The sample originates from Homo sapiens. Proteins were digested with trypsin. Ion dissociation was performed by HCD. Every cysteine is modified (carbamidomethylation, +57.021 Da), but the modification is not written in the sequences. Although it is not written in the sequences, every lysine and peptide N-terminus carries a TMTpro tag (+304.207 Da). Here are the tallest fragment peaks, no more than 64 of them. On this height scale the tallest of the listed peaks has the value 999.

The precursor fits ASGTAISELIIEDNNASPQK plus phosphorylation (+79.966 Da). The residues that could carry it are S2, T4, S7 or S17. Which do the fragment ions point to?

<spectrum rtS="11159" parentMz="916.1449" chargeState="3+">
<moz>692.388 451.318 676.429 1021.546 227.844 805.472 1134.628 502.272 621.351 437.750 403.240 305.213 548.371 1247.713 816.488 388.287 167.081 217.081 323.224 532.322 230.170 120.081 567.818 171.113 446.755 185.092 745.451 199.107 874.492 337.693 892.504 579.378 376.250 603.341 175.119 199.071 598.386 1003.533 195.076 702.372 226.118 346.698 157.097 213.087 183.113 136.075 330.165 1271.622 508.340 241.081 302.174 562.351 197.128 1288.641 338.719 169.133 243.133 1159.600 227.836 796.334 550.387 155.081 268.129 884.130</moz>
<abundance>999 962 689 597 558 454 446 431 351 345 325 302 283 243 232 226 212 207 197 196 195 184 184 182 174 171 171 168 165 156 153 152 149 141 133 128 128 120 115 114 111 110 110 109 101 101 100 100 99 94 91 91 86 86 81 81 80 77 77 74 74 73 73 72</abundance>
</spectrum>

The site is S17: ASGTAISELIIEDNNAS[+79.9663]PQK. A fit to b8 at 1021.546, b9 at 1134.628 and b10 at 1247.713 is obtained with S17 and not with S7. b5 at 692.388, b6 at 805.472 and b8 at 1021.546: consistent with S17, not with T4. The evidence from b5 at 692.388, b6 at 805.472 and b8 at 1021.546 fits S17 and not S2.

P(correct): 0.99
Explained peaks: 199.071 SE-H2O internal, 217.081 SE internal, 226.118 PQ internal, 243.133 EL internal, 305.213 whole tag, 330.165 ISE internal, 338.719 y3^2, 376.250 b1, 451.318 y1, 562.351 y2-NH3, 579.378 y2, 603.341 b4-H2O, 621.351 b4, 676.429 y3, 692.388 b5, 745.451 y4-H3PO4, 805.472 b6, 816.488 y5-H3PO4, 874.492 b7-H2O, 892.504 b7, 1003.533 b8-H2O, 1021.546 b8, 1134.628 b9, 1159.600 y8-H3PO4, 1247.713 b10, 1288.641 y9-H3PO4